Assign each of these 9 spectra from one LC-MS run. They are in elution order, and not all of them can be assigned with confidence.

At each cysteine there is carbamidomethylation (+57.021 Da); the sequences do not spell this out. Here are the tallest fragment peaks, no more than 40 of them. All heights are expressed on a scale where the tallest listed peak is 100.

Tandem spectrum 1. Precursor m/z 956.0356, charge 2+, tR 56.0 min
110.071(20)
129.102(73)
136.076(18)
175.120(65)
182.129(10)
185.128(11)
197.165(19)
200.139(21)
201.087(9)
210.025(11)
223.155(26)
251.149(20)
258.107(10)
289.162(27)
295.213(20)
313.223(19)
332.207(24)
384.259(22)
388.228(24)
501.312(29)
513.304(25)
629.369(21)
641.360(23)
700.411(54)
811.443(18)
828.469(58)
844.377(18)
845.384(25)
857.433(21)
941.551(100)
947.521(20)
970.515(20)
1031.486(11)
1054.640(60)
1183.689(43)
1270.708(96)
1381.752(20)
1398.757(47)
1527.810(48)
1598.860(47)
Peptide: KALAEQSEIIQAQLVNR - 99%
Molecular formula: C82H143N25O27 | Theoretical neutral mass: 1910.0585 Da | Intensity explained: 79% | Bonds covered: 15 of 16
Peak annotations:
y1 175.120
b2-H2O 182.129
internal AL 185.128
b2 200.139
internal AE 201.087
internal EQ 258.107
y2 289.162
b3-H2O 295.213
b3 313.223
b4 384.259
y3 388.228
y4 501.312
b5 513.304
y5 629.369
b6 641.360
y6 700.411
y7-NH3 811.443
y7 828.469
b8 857.433
y8 941.551
precursor-NH3++ 947.521
b9 970.515
y9 1054.640
y10 1183.689
y11 1270.708
y12-NH3 1381.752
y12 1398.757
y13 1527.810
y14 1598.860

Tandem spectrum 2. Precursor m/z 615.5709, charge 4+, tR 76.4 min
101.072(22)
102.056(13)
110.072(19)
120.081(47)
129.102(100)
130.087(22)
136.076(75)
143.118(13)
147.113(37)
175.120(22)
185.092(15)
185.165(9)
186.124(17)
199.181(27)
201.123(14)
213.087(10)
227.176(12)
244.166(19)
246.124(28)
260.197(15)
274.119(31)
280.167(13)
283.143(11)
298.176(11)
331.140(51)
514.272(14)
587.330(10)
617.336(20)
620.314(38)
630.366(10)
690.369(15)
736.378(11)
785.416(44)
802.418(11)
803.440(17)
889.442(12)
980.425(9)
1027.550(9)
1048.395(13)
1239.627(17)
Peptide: GKPSIFYQQGLPDSHLTEEALK with an M+1 precursor - 90%
Molecular formula: C111H172N28O35 | Theoretical neutral mass: 2457.2540 Da | Intensity explained: 56% | Bonds covered: 8 of 21
Peak annotations:
immonium Q 101.072
immonium E 102.056
immonium H 110.072
immonium F 120.081
y1-H2O 129.102
y1-NH3 130.087
immonium Y 136.076
y1 147.113
b2 186.124
y2 260.197
internal PSI-H2O 280.167
internal PSI 298.176
y9++ 514.272
y11++ 620.314
b6 630.366
y6 690.369
y7 803.440
y9 1027.550
y11 1239.627

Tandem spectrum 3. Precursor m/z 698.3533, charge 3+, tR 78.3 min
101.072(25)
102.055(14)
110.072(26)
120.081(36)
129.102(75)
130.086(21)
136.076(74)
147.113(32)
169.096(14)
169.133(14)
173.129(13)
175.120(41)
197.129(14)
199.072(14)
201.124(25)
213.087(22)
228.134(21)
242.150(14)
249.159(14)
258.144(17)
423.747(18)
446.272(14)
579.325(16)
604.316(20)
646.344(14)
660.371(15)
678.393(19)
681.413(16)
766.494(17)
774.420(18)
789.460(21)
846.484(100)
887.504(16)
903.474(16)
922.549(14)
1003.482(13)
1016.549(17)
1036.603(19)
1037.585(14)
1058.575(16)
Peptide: QSSEEIKQLM(ox)GTVEELQK - 60%
Peak annotations:
a1 101.072
immonium E 102.055
y1-H2O 129.102
y1-NH3 130.086
y1 147.113
b2-NH3 199.072
y2-NH3 258.144
y5 646.344
y8 903.474

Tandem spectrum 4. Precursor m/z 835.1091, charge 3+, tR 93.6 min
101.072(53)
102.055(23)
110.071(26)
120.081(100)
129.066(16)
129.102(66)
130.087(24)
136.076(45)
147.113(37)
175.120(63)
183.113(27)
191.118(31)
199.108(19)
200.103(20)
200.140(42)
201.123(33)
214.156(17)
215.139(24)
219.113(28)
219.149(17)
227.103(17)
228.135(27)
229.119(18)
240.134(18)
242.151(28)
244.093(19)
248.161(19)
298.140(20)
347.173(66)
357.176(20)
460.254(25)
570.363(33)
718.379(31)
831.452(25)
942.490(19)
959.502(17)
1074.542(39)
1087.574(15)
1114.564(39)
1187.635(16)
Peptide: FAQIIQEKEVEIDQLNEQVTK with an M+1 precursor - 90%
Molecular formula: C110H180N28O38 | Theoretical neutral mass: 2501.3013 Da | Intensity explained: 72% | Bonds covered: 11 of 20
Peak annotations:
immonium Q 101.072
immonium E 102.055
immonium F 120.081
y1-H2O 129.102
y1-NH3 130.087
y1 147.113
internal VT-H2O 183.113
a2 191.118
internal AQ 200.103
internal LN-CO 200.140
internal VT 201.123
internal QI-CO 214.156
b2 219.113
internal LN 228.135
internal EV 229.119
internal QI 242.151
internal DQ 244.093
y2 248.161
b3 347.173
internal IDQ 357.176
b4 460.254
y6 718.379
y7 831.452
y8-NH3 942.490
y8 959.502
y9 1074.542
b9 1087.574
y10 1187.635

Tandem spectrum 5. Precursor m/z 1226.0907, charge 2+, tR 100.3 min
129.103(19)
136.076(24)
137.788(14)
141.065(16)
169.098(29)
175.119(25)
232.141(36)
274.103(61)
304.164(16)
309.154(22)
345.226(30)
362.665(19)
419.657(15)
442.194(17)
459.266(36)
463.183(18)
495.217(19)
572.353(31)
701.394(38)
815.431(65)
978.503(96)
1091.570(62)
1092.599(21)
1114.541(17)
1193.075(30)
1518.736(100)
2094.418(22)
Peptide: SADAPAYQQGQNQLYNELNLGR with an M+1 precursor - 90%
Molecular formula: C104H160N32O37 | Theoretical neutral mass: 2449.1622 Da | Intensity explained: 76% | Bonds covered: 12 of 21
Peak annotations:
immonium Y 136.076
b2-H2O 141.065
internal AP 169.098
y1 175.119
y2 232.141
b3 274.103
y3 345.226
b5 442.194
y4 459.266
b6-H2O 495.217
y5 572.353
y6 701.394
y7 815.431
y8 978.503
y9 1091.570
y13 1518.736

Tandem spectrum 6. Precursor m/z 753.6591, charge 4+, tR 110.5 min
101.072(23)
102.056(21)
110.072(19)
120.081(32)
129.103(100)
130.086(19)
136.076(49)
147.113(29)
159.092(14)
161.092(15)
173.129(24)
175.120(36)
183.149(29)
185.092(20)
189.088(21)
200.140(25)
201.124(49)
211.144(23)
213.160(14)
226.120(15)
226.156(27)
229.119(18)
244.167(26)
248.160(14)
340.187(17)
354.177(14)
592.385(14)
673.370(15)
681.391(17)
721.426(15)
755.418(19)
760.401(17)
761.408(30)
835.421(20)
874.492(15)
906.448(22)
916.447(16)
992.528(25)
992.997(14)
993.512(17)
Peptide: TSPKPAVVETVTTAKPQQIQALMDEVTK with an M+1 precursor - 60%
Peak annotations:
immonium Q 101.072
immonium E 102.056
y1-H2O 129.103
y1-NH3 130.086
y1 147.113
a2 161.092
b2 189.088
y2 248.160
internal PQQ 354.177
internal PKPAVV 592.385
b7 681.391
y7 835.421
y8 906.448
b10-H2O 992.528
b10-NH3 993.512

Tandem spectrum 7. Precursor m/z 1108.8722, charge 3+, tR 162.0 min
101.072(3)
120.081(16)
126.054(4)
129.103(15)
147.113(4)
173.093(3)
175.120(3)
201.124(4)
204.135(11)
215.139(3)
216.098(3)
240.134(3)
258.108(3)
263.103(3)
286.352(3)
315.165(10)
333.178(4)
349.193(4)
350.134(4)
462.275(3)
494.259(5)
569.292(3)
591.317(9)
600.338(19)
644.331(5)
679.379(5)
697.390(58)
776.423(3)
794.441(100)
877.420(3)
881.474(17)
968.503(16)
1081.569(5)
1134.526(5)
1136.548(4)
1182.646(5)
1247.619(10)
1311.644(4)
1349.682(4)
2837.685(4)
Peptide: TAVEKDVEDFITTSFDSQETLSSPPPGLEGK - 90%
Molecular formula: C145H226N34O55 | Theoretical neutral mass: 3323.5933 Da | Intensity explained: 90% | Bonds covered: 13 of 30
Peak annotations:
immonium Q 101.072
immonium F 120.081
y1-H2O 129.103
y1 147.113
b2 173.093
internal LS 201.124
y2 204.135
internal IT 215.139
internal SQ 216.098
internal QE 258.108
internal DF 263.103
y3-H2O 315.165
y3 333.178
y7++ 349.193
internal SFD 350.134
internal PPPGL 462.275
internal PPGLE 494.259
internal PPPGLE 591.317
y6 600.338
b6 644.331
y7-H2O 679.379
y7 697.390
y8-H2O 776.423
y8 794.441
y9 881.474
y10 968.503
b10 1134.526
y12 1182.646
b11 1247.619

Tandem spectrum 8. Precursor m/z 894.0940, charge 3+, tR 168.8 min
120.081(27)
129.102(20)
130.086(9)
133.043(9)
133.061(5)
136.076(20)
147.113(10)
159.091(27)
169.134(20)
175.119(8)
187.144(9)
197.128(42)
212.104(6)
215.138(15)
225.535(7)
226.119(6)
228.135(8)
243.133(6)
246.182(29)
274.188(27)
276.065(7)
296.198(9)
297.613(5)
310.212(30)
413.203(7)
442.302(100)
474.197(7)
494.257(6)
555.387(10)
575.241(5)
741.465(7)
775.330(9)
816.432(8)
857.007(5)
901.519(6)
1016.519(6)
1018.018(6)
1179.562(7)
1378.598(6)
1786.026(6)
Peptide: LTLVDTPGFGDSVDCSDCWLPVVK - 90%
Molecular formula: C118H182N28O39S2 | Theoretical neutral mass: 2679.2560 Da | Intensity explained: 69% | Bonds covered: 8 of 23
Peak annotations:
immonium F 120.081
y1-H2O 129.102
y1-NH3 130.086
immonium C(cam) 133.043
y1 147.113
immonium W 159.091
a2 187.144
b2-H2O 197.128
b2 215.138
y2 246.182
internal DC 276.065
internal PVV 296.198
b3-H2O 310.212
internal VDTP 413.203
y4 442.302
internal PGFGD 474.197
y5 555.387
y6 741.465
y8 1016.519
y11 1378.598

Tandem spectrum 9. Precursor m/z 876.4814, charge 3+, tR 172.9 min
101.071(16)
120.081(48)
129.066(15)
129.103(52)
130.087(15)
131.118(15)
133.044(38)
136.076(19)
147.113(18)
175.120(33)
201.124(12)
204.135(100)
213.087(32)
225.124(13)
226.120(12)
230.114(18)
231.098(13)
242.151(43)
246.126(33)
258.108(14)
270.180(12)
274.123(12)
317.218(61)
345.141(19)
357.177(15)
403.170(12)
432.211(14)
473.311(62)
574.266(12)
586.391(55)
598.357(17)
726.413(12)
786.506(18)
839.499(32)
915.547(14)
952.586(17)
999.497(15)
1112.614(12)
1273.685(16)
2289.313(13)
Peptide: LQLKDQLLCLETEQESILGVIGK - 99%
Molecular formula: C115H199N29O38S | Theoretical neutral mass: 2626.4252 Da | Intensity explained: 79% | Bonds covered: 14 of 22
Peak annotations:
immonium Q 101.071
y1-H2O 129.103
y1-NH3 130.087
immonium C(cam) 133.044
y1 147.113
internal SI 201.124
y2 204.135
internal ET-H2O 213.087
b2-NH3 225.124
internal EQ-CO 230.114
internal ET 231.098
b2 242.151
internal LC-CO 246.126
internal EQ 258.108
internal LGV 270.180
internal LC 274.123
y3 317.218
internal QES 345.141
internal DQL 357.177
y5 473.311
y6 586.391
b5 598.357
b6 726.413
y8 786.506
b7 839.499
y9 915.547
b8 952.586
b9 1112.614
y12 1273.685

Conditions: The sample analysed here came from Homo sapiens. The study identifies the protein content of purified human centrosomes. Two independently prepared centrosome fractions were analysed by nanoLC-MS/MS and their protein contents compared. The protease here was trypsin. Fragmentation was carried out by HCD.